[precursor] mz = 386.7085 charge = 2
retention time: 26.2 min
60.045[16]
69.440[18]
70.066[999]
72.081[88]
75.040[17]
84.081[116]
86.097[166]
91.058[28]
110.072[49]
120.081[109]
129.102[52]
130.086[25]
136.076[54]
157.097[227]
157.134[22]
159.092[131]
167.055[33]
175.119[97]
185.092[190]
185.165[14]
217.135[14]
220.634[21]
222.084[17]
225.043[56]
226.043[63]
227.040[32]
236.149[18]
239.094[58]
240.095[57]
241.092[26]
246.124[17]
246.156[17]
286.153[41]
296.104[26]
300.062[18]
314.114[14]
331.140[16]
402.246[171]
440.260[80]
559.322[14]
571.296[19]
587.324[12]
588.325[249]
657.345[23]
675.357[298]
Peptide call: PSWGVAR [firm, 98%]
PTMs: none; Elemental formula: C35H53N11O9; Precursor error: -0.4 ppm; Matched intensity: 67%; Backbone bonds with an ion: 5 of 6; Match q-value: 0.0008; Protein's organism: Paracoccus denitrificans; Measured neutral mass: 771.402 Da; Stretches of unproven order: G4-V5
Labelled peaks:
60.045[16] "immonium S"
69.440[18] "unknown"
70.066[999] "immonium P"
72.081[88] "immonium V"
75.040[17] "unknown"
84.081[116] "unknown"
86.097[166] "unknown"
91.058[28] "unknown"
110.072[49] "unknown"
120.081[109] "unknown"
129.102[52] "unknown"
130.086[25] "unknown"
136.076[54] "unknown"
157.097[227] "a2"
157.134[22] "unknown"
159.092[131] "immonium W"
167.055[33] "unknown"
175.119[97] "y1"
185.092[190] "b2"
185.165[14] "unknown"
217.135[14] "unknown"
220.634[21] "unknown"
222.084[17] "unknown"
225.043[56] "unknown"
226.043[63] "unknown"
227.040[32] "unknown"
236.149[18] "unknown"
239.094[58] "unknown"
240.095[57] "unknown"
241.092[26] "unknown"
246.124[17] "unknown"
246.156[17] "y2"
286.153[41] "y5-NH3^2"
296.104[26] "unknown"
300.062[18] "unknown"
314.114[14] "unknown"
331.140[16] "internal SWG"
402.246[171] "y4"
440.260[80] "unknown"
559.322[14] "unknown"
571.296[19] "y5-NH3"
587.324[12] "unknown"
588.325[249] "y5"
657.345[23] "y6-H2O"
675.357[298] "y6"

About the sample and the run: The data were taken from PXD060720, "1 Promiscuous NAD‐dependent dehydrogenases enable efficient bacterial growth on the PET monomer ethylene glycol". The analysed material came from Paracoccus denitrificans SD1. Recorded for this sample: material: cells. The protease used was trypsin. Fragmentation by HCD; spectra measured on Orbitrap Exploris 480.